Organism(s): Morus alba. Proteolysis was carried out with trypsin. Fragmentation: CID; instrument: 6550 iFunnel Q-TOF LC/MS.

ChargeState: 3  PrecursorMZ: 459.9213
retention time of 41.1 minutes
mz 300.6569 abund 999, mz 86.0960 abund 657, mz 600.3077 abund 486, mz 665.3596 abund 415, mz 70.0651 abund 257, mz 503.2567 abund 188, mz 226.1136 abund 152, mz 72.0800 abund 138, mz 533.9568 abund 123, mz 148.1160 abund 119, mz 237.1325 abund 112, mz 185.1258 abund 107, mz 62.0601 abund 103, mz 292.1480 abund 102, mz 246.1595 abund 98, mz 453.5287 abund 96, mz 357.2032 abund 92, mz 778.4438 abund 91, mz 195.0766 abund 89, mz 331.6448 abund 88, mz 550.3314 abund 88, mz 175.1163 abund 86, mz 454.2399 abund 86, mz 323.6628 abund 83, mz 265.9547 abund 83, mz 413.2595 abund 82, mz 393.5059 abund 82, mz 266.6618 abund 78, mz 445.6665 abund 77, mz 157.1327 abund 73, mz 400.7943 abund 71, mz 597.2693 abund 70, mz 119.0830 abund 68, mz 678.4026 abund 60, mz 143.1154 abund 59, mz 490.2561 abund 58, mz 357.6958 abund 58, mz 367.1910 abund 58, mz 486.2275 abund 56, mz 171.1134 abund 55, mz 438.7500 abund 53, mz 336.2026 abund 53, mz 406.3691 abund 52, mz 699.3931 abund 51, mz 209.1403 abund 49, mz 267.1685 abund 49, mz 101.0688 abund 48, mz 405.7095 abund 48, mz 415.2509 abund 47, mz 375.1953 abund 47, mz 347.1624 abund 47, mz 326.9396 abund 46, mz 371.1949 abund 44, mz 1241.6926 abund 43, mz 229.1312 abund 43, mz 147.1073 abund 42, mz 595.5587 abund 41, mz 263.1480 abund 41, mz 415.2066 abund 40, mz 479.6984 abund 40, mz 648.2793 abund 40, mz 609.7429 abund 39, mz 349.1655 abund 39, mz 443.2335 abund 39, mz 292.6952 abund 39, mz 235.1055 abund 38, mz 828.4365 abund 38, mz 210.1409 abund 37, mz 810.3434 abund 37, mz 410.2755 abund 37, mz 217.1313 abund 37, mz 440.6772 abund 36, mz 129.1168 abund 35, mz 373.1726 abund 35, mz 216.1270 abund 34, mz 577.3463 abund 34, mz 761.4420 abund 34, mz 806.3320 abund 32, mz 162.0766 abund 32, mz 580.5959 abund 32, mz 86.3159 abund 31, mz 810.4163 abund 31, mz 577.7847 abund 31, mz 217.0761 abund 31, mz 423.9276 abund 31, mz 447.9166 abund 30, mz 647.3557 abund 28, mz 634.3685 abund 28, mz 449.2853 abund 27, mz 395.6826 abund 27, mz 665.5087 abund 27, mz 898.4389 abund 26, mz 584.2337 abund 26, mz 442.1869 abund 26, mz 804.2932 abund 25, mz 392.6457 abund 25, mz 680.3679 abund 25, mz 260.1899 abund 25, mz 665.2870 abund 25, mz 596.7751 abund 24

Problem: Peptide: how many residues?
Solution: It contains 12 residues.

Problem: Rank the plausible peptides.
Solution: HVVITDLPQEAR (99%)

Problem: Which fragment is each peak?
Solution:
y5^2 300.66
L/I immonium 86.10
y5 600.31
b6 665.36
P immonium 70.07
y4 503.26
V immonium 72.08
b2 237.13
y5-NH3^2 292.15
y2 246.16
y6^2 357.20
b7 778.44
b5 550.33
y1 175.12
prec-NH3^3 454.24
b5-H2O^2 266.66
y4-NH3 486.23
b3 336.20
a2 209.14
y7-H2O^2 405.71
y3 375.20
y2-NH3 229.13
y7-H2O 810.42
b6-H2O 647.36
b4 449.29

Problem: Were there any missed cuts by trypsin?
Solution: None present.

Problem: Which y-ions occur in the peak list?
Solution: y1, y2, y3, y4, y5 and y6.

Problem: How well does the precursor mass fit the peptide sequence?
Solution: The error is +0.6 ppm relative to the theoretical m/z of 459.9210.

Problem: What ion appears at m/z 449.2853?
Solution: m/z 449.2853 is labelled b4, which refers to the first 4 residues (HVVI), charge 1+.